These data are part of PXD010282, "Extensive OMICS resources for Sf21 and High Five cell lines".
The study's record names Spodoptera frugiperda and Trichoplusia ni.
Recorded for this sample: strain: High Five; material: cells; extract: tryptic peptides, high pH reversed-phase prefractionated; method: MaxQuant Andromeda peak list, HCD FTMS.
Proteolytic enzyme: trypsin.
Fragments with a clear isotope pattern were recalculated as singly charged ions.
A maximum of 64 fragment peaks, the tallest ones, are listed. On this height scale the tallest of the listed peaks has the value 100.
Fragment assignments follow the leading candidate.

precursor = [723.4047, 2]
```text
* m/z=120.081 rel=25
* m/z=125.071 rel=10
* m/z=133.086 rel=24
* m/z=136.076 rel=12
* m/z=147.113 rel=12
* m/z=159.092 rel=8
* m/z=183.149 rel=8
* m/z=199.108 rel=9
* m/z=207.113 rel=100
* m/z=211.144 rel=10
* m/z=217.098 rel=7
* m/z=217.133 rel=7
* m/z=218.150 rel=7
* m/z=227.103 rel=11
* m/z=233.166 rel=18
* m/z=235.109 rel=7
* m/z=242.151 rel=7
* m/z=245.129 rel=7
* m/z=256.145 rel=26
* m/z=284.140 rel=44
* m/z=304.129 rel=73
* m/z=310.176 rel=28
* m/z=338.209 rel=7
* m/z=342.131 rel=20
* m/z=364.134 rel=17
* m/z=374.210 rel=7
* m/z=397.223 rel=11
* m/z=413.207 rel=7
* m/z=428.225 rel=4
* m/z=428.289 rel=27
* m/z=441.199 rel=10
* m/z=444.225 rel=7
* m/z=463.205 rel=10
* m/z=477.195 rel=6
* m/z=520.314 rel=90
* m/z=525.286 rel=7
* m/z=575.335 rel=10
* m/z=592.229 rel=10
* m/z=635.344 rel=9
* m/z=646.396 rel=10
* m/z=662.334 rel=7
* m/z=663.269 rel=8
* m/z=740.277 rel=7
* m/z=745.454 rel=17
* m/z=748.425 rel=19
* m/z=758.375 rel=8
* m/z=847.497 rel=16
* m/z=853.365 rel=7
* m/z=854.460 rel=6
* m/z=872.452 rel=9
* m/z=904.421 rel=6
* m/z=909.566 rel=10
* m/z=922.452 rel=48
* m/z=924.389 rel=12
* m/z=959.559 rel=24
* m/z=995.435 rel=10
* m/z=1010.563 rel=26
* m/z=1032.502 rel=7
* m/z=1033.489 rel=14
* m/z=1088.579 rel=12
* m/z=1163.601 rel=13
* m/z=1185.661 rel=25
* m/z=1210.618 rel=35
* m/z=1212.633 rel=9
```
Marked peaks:
147.113 y1
218.150 y2
428.289 y4
646.396 y6
959.559 y9
1185.661 y11
233.166 a2
120.081 imm F
First choice: LFPEDVVAFPLAK, very high
Calculated monoisotopic mass: 1444.7966 Da
Cleavages seen: 6 of 12
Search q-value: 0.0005
Neutral mass: 1444.795 Da
Residues whose order the peaks leave open: L1-F2, P3-E4, D5-V7, A8-F9, P10-L11